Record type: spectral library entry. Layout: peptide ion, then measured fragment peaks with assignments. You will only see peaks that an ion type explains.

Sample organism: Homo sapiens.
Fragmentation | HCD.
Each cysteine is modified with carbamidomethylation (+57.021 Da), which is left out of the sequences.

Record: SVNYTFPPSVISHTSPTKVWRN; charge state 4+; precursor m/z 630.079
(159.113 : 100) = a2
(903.488 : 82) = y16^2+
(602.660 : 72) = y16^3+
(854.959 : 58) = y15^2+
(120.081 : 50) = imm. F
(187.108 : 38) = b2
(250.119 : 33) = internal NY-CO
(136.076 : 31) = imm. Y
(278.113 : 26) = internal NY
(301.150 : 21) = b3
(806.435 : 18) = y14^2+
(1028.042 : 17) = y18^2+ 13C
(987.537 : 17) = y8
(159.092 : 17) = imm. W
(900.502 : 14) = y7
(977.022 : 14) = y17^2+
(894.974 : 14) = y16-NH3^2+
(845.950 : 13) = y15-H2O^2+
(1027.546 : 12) = y18^2+
(110.071 : 11) = imm. H
(894.476 : 10) = y16-H2O^2+
(694.324 : 10) = b6-H2O
(450.757 : 10) = y7^2+
Posterior probability: 99%

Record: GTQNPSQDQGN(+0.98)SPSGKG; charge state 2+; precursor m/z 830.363
(1259.550 : 100) = y13
(445.240 : 65) = y5
(269.124 : 46) = b3-H2O
(532.272 : 38) = y6
(630.276 : 35) = y13^2+
(1373.601 : 30) = y14
(704.320 : 28) = y8
(947.405 : 27) = y10
(1162.490 : 27) = y12
(243.108 : 24) = internal QN
(101.070 : 23) = imm. Q
(401.178 : 23) = b4
(141.065 : 17) = b2-H2O
(287.135 : 15) = b3
(261.156 : 15) = y3
(815.365 : 14) = y9-NH3
(370.208 : 14) = internal PSGK
(159.076 : 12) = b2
(186.123 : 10) = y2-H2O
(742.334 : 9) = y15-H2O^2+
(215.114 : 9) = internal QN-CO
(621.279 : 8) = y13-H2O^2+
(348.189 : 8) = y4
(373.185 : 8) = a4
(204.135 : 7) = y2
(313.153 : 7) = internal PSQ
(621.770 : 5) = y13-NH3^2+
(821.355 : 5) = prec-H2O^2+
(585.260 : 5) = b6
(383.166 : 5) = b4-H2O
Posterior probability: 99%

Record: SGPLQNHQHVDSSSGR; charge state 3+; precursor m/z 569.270
(608.264 : 100) = y6
(521.587 : 77) = y14^3+ 13C
(493.237 : 67) = y5
(521.256 : 62) = y14^3+
(707.336 : 53) = y7
(667.797 : 51) = y12-NH3^2+
(155.082 : 49) = internal GP
(110.071 : 40) = imm. H
(844.397 : 40) = y8
(667.297 : 39) = y12-H2O^2+
(676.308 : 38) = y12^2+
(242.113 : 36) = b3
(540.264 : 31) = y15^3+
(612.283 : 29) = y11^2+
(733.353 : 29) = y13^2+ 13C
(175.120 : 25) = y1
(732.854 : 23) = y13^2+
(127.087 : 21) = internal GP-CO
(972.455 : 21) = y9
(555.257 : 19) = y10^2+
(477.730 : 12) = y9-H2O^2+
(563.598 : 11) = prec-NH3^3+
(781.383 : 10) = y14^2+
(809.895 : 9) = y15^2+
(597.304 : 8) = b6
(145.061 : 7) = b2
Posterior probability: 99%

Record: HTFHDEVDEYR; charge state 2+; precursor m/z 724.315
(715.308 : 100) = prec-H2O^2+
(239.113 : 86) = b2
(1209.517 : 85) = y9
(110.072 : 74) = imm. H
(1062.449 : 57) = y8
(338.182 : 52) = y2
(925.390 : 46) = y7
(467.225 : 46) = y3
(810.368 : 31) = y6
(532.229 : 29) = y8^2+ 13C
(531.725 : 29) = y8^2+
(1310.565 : 24) = y10
(175.119 : 21) = y1
(655.787 : 20) = y10^2+
(981.410 : 16) = b8
(681.311 : 13) = y5
(368.171 : 12) = b3-H2O
(211.119 : 12) = a2
(605.264 : 7) = y9^2+
(221.103 : 7) = b2-H2O
(386.181 : 6) = b3
(582.248 : 5) = y4
(964.381 : 5) = b8-H2O 13C
(767.317 : 5) = b6
(285.134 : 5) = internal FH
(253.094 : 5) = internal HD
(963.383 : 4) = b8-H2O
(638.261 : 4) = b5
(620.257 : 4) = b5-H2O
(158.092 : 4) = y1-NH3
(136.075 : 3) = imm. Y
Posterior probability: 99%

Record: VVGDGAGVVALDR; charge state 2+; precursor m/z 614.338
(171.149 : 100) = a2
(1029.533 : 93) = y11
(729.427 : 61) = y7
(857.482 : 58) = y9
(573.337 : 50) = y5
(175.119 : 46) = y1
(199.144 : 31) = b2
(474.267 : 30) = y4
(637.337 : 15) = b8-H2O
(800.460 : 13) = y8
(403.230 : 12) = y3
(672.406 : 11) = y6
(290.146 : 9) = y2
(273.118 : 8) = y2-NH3
(972.507 : 8) = y10
(1011.520 : 4) = y11-H2O
(285.157 : 4) = internal GAGV
(301.112 : 4) = internal GDGA
(272.126 : 4) = internal VGD
(230.077 : 4) = internal GDG
(256.166 : 4) = b3
(386.203 : 3) = y3-NH3
(158.092 : 3) = y1-NH3
(173.057 : 3) = internal GD
(228.135 : 2) = internal AGV
Posterior probability: 99%

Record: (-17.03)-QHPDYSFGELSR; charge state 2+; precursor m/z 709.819
(249.098 : 100) = b2
(221.103 : 77) = a2
(1170.539 : 60) = y10
(958.461 : 37) = y8
(110.071 : 36) = imm. H
(795.396 : 35) = y7
(213.086 : 26) = internal PD
(136.075 : 24) = imm. Y
(120.081 : 24) = imm. F
(175.118 : 22) = y1
(449.181 : 20) = b8-H2O^2+
(561.298 : 20) = y5
(1073.488 : 19) = y9
(461.177 : 15) = b4
(585.774 : 14) = y10^2+
(185.092 : 12) = internal PD-CO
(102.055 : 10) = imm. E
(596.245 : 9) = a5
(201.123 : 7) = internal LS
(376.150 : 7) = internal PDY
(158.091 : 6) = y1-NH3
(624.236 : 6) = b5
(101.071 : 6) = imm. Q
(262.151 : 4) = y2
(693.258 : 4) = b6-H2O
Posterior probability: 99%